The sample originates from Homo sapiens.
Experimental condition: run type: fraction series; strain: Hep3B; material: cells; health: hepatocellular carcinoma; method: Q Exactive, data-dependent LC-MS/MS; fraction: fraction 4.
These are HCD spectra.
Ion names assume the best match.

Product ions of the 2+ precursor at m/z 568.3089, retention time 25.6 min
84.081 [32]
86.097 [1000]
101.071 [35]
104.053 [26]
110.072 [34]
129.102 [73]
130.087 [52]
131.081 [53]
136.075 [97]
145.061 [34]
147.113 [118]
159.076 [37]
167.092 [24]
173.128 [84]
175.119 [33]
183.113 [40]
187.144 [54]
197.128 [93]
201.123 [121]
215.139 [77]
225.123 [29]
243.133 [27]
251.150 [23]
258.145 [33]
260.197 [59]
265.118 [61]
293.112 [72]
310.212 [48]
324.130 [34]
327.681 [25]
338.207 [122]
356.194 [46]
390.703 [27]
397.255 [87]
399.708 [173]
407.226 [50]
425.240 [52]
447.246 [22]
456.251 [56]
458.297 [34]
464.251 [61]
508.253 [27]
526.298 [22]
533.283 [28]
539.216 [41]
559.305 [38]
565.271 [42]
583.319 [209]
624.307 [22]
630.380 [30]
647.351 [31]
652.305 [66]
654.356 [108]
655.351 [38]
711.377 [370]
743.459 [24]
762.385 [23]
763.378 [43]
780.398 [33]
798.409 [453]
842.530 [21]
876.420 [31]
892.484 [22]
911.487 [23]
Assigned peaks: [(147.113, "y1"), (260.197, "y2"), (397.255, "y3"), (526.298, "y4"), (583.319, "y5"), (654.356, "y6"), (327.681, "y6^2"), (711.377, "y7"), (356.194, "y7^2"), (798.409, "y8"), (399.708, "y8^2"), (911.487, "y9"), (456.251, "y9^2"), (225.123, "b2"), (338.207, "b3"), (425.240, "b4"), (876.420, "b9"), (129.102, "y1-18"), (130.087, "y1-17"), (780.398, "y8-18"), (390.703, "y8-18^2"), (447.246, "y9-18^2"), (407.226, "b4-18"), (464.251, "b5-18"), (197.128, "a2"), (310.212, "a3"), (559.305, "precursor-18^2"), (145.061, "internal-SG"), (173.128, "internal-LS-28"), (183.113, "internal-LS-18"), (201.123, "internal-LS"), (251.150, "internal-HL"), (258.145, "internal-LSG"), (324.130, "internal-GEH"), (84.081, "K-17 immonium"), (86.097, "L/I immonium"), (101.071, "Q immonium"), (110.072, "H immonium")]
Potential peptides:
#1 (-17.03)-QLLSGAGEHLK (confident)
Calculated monoisotopic mass: 1134.6033 Da; Intensity explained: 79%; Taxon: Homo sapiens; Measured neutral mass: 1134.603 Da